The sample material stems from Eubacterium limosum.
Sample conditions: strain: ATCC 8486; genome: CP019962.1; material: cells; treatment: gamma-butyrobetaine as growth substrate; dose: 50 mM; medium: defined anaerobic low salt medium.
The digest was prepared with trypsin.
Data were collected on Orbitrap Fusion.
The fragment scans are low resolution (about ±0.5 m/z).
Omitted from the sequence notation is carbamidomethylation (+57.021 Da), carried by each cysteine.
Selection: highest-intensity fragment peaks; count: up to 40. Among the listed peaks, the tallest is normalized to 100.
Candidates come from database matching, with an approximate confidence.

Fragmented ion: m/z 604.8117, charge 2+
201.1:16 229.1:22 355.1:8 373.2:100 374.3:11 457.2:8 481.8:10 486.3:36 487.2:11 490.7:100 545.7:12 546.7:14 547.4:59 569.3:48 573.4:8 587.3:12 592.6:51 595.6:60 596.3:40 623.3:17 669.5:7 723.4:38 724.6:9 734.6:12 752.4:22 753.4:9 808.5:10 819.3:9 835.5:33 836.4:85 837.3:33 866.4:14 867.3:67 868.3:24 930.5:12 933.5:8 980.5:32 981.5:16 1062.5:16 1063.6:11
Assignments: 373.2 is y3, 490.7 is y8++, 836.4 is b7, 867.3 is y7, 595.6 is prec-H2O++, 547.4 is y9++, 569.3 is b5-NH3, 723.4 is b6, 486.3 is y4, 837.3 is b7 isotope, 980.5 is y8, 868.3 is y7 isotope, 752.4 is y6, 229.1 is b2, 623.3 is y5, 1062.5 is b9, 201.1 is a2, 981.5 is y8 isotope, 487.2 is y4 isotope, 1063.6 is b9 isotope, 374.3 is y3 isotope, 481.8 is y8-H2O++, 819.3 is b7-NH3, 753.4 is y6 isotope, 457.2 is b4, 933.5 is b8, 355.1 is y3-H2O
Best candidate: DLLN[Deamidated]EHLPEK
P(correct): 98%
Close rivals: none in contention
Modified residues: deamidation on N4 | Calculated monoisotopic mass: 1207.6085 Da | Precursor error: +0.3 ppm | Bond coverage: 9 of 9 | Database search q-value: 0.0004 | Measured neutral mass: 1207.609 Da